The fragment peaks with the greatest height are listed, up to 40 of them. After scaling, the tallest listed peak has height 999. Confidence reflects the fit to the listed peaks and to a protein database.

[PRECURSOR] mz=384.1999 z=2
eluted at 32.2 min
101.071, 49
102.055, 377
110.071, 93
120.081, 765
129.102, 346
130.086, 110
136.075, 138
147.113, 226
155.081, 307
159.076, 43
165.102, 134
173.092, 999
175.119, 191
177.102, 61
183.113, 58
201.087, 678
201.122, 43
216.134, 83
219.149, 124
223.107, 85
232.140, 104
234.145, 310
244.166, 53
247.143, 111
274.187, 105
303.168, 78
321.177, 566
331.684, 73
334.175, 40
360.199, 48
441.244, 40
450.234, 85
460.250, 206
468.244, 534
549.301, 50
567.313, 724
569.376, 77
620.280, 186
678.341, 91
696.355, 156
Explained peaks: 147.113 y(1); 234.145 y(2); 321.177 y(3); 468.244 y(4); 567.313 y(5); 696.355 y(6); 201.087 b(2); 129.102 y(1)-H2O; 130.086 y(1)-NH3; 216.134 y(2)-H2O; 303.168 y(3)-H2O; 450.234 y(4)-H2O; 549.301 y(5)-H2O; 678.341 y(6)-H2O; 173.092 a(2); 219.149 internal-VF-CO; 247.143 internal-VF; 334.175 internal-VFS; 102.055 imm E; 120.081 imm F
Best hit: AEVFSSK
ID confidence: 99%
Chemical formula: C34H54N8O12 | Theoretical neutral mass: 766.3861 Da | Precursor error: -1.1 ppm | Intensity explained: 75% | Bond coverage: 6 of 6 | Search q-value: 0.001 | Precursor neutral mass: 766.385 Da | Stretches of unproven order: none

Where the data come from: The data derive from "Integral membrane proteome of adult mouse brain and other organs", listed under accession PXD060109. Species sampled: Mus musculus. Membrane preparations extracted with 100 mM Na2CO3 pH 11, pellets solubilized in ComplexioLyte91, short SDS-PAGE, in-gel tryptic digestion; nanoLC C18 reversed-phase, LTQ Orbitrap XL (also Q Exactive HF-X), label-free quantification. Experimental condition: genotype: wild type; material: bladder; extract: integral membrane fraction (carbonate-extracted); time: adult. Digestion protease: trypsin.